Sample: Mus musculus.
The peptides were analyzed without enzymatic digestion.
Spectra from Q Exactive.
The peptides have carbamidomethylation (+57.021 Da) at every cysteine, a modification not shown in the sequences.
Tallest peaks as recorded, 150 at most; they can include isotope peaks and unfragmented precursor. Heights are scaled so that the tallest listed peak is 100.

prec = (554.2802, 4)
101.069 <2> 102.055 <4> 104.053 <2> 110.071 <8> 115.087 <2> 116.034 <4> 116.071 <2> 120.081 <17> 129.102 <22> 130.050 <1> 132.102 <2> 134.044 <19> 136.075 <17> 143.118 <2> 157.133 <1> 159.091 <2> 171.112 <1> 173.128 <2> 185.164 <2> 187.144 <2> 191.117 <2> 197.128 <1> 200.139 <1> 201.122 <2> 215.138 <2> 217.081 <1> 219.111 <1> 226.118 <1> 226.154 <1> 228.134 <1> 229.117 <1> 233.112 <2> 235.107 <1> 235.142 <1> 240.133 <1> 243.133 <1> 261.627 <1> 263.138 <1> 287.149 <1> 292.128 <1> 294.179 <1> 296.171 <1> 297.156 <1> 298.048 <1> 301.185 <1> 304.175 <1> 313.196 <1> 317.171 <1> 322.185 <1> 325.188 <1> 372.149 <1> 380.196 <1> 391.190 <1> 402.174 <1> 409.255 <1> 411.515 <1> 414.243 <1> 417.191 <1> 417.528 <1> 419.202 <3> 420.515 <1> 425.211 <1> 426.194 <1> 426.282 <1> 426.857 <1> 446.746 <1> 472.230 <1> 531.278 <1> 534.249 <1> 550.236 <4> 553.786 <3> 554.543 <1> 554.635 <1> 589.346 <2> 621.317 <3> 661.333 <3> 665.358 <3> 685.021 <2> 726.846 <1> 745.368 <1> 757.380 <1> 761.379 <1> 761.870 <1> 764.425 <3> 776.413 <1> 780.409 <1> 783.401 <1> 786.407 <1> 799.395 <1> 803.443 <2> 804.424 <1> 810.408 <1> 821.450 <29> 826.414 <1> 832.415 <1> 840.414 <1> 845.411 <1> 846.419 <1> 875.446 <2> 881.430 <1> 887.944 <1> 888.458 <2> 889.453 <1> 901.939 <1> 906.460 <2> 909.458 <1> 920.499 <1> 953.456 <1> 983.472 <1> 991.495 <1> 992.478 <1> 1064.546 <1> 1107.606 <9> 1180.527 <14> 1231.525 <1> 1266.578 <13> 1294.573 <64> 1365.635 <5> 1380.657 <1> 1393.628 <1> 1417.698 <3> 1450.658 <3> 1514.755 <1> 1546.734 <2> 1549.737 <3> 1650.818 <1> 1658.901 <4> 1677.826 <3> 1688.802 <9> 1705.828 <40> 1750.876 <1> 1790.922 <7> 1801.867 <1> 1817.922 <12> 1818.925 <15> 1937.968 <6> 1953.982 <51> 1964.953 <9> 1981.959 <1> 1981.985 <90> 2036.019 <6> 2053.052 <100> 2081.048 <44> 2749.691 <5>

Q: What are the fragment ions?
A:
y1 +D	134.044
y2 +V	233.112
y5 +RIY	665.358
y6 +V	764.425
y7 +G	821.450
y13(2+)	783.401
b2 +FR	304.175
b3 +D	419.202
b4 +M	550.236
b7 +VTR	906.460
b9 +CN	1180.527
b10 +N	1294.573
b11 +V	1393.628
b12 +G	1450.658
b13 +V	1549.737
b14 +R	1705.828
b15 +I	1818.925
b16 +Y	1981.985
b16(2+)	991.495
b16(3+)	661.333
b17 +V	2081.048
y1-H2O	116.034
y7-H2O	803.443
y7-NH3	804.424
b2-NH3	287.149
b3-NH3	402.174
b7-H2O	888.458
b14-NH3	1688.802
b15-NH3	1801.867
b16-NH3	1964.953
a10	1266.578
a14	1677.826
a15	1790.922
a16	1953.982
a17	2053.052
internal VT-CO	173.128
internal VT	201.122
internal YV-CO	235.142
internal YV	263.138
internal GVR	313.196
internal GVRI	426.282
immonium M	104.053
immonium F	120.081
immonium Y	136.075

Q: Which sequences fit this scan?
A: {"FRDMVTRCNNVGVRIYVD": "99%"}